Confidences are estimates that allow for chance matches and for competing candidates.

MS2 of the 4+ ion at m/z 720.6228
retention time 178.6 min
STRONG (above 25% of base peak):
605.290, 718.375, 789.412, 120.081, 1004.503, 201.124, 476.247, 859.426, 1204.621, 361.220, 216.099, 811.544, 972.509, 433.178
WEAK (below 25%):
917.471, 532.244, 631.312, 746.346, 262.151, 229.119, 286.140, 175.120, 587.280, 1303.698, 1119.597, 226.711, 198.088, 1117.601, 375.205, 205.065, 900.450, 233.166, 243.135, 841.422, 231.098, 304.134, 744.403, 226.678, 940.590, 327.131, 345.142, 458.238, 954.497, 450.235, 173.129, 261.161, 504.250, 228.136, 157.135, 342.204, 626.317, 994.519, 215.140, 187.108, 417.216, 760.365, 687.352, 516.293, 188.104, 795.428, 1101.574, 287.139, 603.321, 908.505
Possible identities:
  DLGM[Oxidation]VVDLIFLNTEVSLSQALEDVSR [firm, 99%]
Precursor error: -0.4 ppm
Bonds covered: 19 of 25
From protein: Nuclear receptor coactivator 5 (NCOA5, Q9HCD5)
Position in protein: 222-247
Protein's organism: Homo sapiens
Measured neutral mass: 2878.462 Da
Residues the ladder does not order: D1-L2, F10-E14, S16-L17
Assigned peaks: 605.290: y5; 718.375: y6; 789.412: y7; 120.081: Imm-F; 1004.503: y9; 201.124: a2; 476.247: y4; 859.426: b8; 1204.621: y11; 361.220: y3; 216.099: NT internal; 972.509: b9; 433.178: b4; 917.471: y8; 532.244: b5; 631.312: b6; 746.346: b7; 262.151: y2; 229.119: b2; 286.140: b3; 175.120: y1; 587.280: y5-H2O; 1303.698: y12; 198.088: NT-H2O internal; 375.205: FLN internal; 205.065: GM[Oxidation] internal; 900.450: y8-NH3; 233.166: IF-CO internal; 243.135: LE internal; 841.422: b8-H2O; 231.098: TE internal; 304.134: GM[Oxidation]V internal; 327.131: NTE-H2O internal; 345.142: NTE internal; 458.238: y4-H2O; 954.497: y17²⁺; 450.235: y8-H2O²⁺; 261.161: IF internal; 504.250: a5; 228.136: LN internal; 342.204: DLI internal; 215.140: LE-CO internal; 187.108: VS internal; 417.216: LGM[Oxidation]V internal; 188.104: NT-CO internal; 795.428: b8-CH4SO; 1101.574: b10-H2O; 603.321: a6; 908.505: b9-CH4SO

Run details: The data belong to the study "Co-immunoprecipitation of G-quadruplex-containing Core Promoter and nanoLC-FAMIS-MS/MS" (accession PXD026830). The sample was obtained from Homo sapiens. Conditions of this sample: strain: HEK293T; material: nuclear extract; extract: pull-down with biotinylated G4-containing core promoter DNA; treatment: TMPyP4; dose: 20 µM. Digestion: trypsin. Spectra from Orbitrap Exploris 480, fragmentation method HCD.